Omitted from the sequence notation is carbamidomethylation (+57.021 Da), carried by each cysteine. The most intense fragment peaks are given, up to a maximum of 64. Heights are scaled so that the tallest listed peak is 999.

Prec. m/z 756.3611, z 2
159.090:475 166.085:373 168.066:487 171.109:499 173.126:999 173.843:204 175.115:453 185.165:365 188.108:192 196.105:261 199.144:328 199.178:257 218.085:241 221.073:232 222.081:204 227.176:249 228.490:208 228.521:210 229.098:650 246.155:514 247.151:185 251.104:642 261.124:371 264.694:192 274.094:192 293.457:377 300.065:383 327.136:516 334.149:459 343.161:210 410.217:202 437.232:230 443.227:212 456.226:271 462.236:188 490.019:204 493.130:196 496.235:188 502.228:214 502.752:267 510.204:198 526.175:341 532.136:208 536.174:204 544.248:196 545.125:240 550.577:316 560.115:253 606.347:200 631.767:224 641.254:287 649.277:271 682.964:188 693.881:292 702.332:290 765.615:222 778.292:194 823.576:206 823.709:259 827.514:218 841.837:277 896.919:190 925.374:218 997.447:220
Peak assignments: 246.155 [y2+]; 649.277 [y5+]; 925.374 [y7+]; 227.176 [b2+]; 199.178 [a2+]
Match: LLTSTAFEDCQAR
Reliability: 90%
Formula: C63H102N18O23S
Backbone bonds with an ion: 4 of 12
Order not fixed by the main ion series: T3-A6, F7-E8, D9-Q11, A12-R13

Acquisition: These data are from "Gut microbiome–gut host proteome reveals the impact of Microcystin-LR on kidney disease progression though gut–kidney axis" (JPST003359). Recorded for this sample: treatment: no microcystin-LR. The enzyme used for digestion was trypsin.